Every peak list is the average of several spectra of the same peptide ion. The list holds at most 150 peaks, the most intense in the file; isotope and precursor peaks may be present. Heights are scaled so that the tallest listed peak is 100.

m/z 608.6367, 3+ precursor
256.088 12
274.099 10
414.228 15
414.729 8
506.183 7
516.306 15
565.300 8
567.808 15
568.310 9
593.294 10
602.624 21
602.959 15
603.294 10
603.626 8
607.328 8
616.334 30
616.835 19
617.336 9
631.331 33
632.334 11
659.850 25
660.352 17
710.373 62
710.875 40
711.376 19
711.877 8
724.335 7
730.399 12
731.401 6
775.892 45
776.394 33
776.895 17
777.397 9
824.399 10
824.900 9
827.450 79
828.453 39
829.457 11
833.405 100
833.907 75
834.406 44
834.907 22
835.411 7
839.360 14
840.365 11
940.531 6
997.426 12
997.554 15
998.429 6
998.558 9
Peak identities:
* 516.31 = y4
* 631.33 = y5
* 730.40 = y6
* 827.45 = y7
* 414.23 = y7++
* 940.53 = y8
* 997.55 = y9
* 567.81 = y10++
* 616.33 = y11++
* 659.85 = y12++
* 710.37 = y13++
* 775.89 = y14++
* 833.41 = y15++
* 274.10 = b3
* 506.18 = b5
* 997.43 = b10
* 824.40 = y15-H2O++
* 256.09 = b3-H2O
* 602.62 = precursor-H2O+++
* 414.73 = y7++ M+1
* 568.31 = y10++ M+1
* 602.96 = precursor-H2O+++ M+1
* 603.29 = precursor-H2O+++ M+2
* 603.63 = precursor-H2O+++ M+3
* 616.84 = y11++ M+1
* 617.34 = y11++ M+2
* 632.33 = y5 M+1
* 660.35 = y12++ M+1
* 710.88 = y13++ M+1
* 711.38 = y13++ M+2
* 711.88 = y13++ M+3
* 731.40 = y6 M+1
* 776.39 = y14++ M+1
* 776.90 = y14++ M+2
* 777.40 = y14++ M+3
* 824.90 = y15-H2O++ M+1
* 828.45 = y7 M+1
* 829.46 = y7 M+2
* 833.91 = y15++ M+1
* 834.41 = y15++ M+2
* 834.91 = y15++ M+3
* 998.43 = b10 M+1
* 998.56 = y9 M+1
Ranked matches:
  GTDMTSPHGIPVDLLDR, 0.99
Monoisotopic mass: 1822.8883 Da
Share of listed intensity explained: 94%
Cleavages seen: 12 of 16
Residues the ladder does not order: G1-T2, L14-R17

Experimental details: Sample source (organism): Zea mays. Dissociation method: CID.